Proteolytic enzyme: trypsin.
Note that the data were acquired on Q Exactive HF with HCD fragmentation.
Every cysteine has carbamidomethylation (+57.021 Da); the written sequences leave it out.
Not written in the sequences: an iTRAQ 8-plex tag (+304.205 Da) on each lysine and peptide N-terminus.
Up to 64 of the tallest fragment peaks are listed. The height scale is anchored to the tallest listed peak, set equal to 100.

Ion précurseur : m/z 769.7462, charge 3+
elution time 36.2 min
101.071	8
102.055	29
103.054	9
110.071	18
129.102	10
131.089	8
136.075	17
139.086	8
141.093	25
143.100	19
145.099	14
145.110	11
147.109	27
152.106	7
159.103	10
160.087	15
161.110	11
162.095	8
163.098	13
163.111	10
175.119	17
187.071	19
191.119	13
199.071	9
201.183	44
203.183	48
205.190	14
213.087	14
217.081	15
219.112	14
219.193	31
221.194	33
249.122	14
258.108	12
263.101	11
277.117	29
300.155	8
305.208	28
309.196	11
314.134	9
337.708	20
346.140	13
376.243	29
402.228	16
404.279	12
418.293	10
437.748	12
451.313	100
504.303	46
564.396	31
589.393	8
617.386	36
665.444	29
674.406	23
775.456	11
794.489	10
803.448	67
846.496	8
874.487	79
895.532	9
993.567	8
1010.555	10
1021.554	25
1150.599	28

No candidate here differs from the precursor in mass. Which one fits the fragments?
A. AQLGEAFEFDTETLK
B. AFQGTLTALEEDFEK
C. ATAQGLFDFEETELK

The peptide is AQLGEAFEFDTETLK (A). Counting the matched b and y ions gives 14 for A, 2 for B and 6 for C.

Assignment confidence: firm
Annotation: {"101.071": "imm. Q", "102.055": "imm. E", "187.071": "internal-GE", "199.071": "internal-DT-H2O", "217.081": "internal-DT", "219.112": "internal-AF", "249.122": "internal-FE-CO", "258.108": "internal-GEA", "263.101": "internal-FD", "277.117": "internal-FE", "300.155": "internal-LGE", "305.208": "whole tag", "376.243": "b1", "451.313": "y1", "504.303": "b2", "564.396": "y2", "589.393": "a3", "617.386": "b3", "665.444": "y3", "674.406": "b4", "775.456": "a5", "794.489": "y4", "803.448": "b5", "846.496": "a6", "874.487": "b6", "895.532": "y5", "1010.555": "y6", "1021.554": "b7", "1150.599": "b8"}